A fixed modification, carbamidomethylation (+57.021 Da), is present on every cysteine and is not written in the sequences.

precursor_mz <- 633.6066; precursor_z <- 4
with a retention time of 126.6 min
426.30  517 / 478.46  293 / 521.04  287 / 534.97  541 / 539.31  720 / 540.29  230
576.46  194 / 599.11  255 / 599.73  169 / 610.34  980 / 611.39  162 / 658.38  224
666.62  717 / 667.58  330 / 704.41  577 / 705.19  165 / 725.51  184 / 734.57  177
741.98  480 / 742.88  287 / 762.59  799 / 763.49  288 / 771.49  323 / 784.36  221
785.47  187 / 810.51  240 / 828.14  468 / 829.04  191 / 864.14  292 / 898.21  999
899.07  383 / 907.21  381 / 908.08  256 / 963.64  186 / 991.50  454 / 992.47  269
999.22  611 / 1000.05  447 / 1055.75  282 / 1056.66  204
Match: IGLIHGHQVIPWGDMASLALLQR[+6.0201]
Probability correct: 0.98
Precursor error: +1.4 ppm
Cleavages seen: 9 of 22
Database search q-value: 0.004
Organism: Homo sapiens
Annotation: 478.46 b9^2+, 534.97 b10^2+, 666.62 b19^3+ or y18^3+, 741.98 b21^3+, 762.59 b14^2+, 828.14 b15^2+, 907.21 b17^2+, 963.64 b18^2+, 999.22 b19^2+, 1055.75 b20^2+

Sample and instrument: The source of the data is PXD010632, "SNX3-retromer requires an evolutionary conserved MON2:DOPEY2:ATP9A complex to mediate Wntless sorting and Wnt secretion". The sample derives from Homo sapiens. Sample conditions: strain: RPE-1; material: cell lysate; extract: GFP nanotrap immunoprecipitation; silac channels: GFP (light), GFP-SNX3 (medium), GFP-SNX12 (heavy). The peptides result from digestion with trypsin. Data were collected with CID fragmentation on LTQ Orbitrap Velos. Fragment m/z values are accurate only to about 0.5.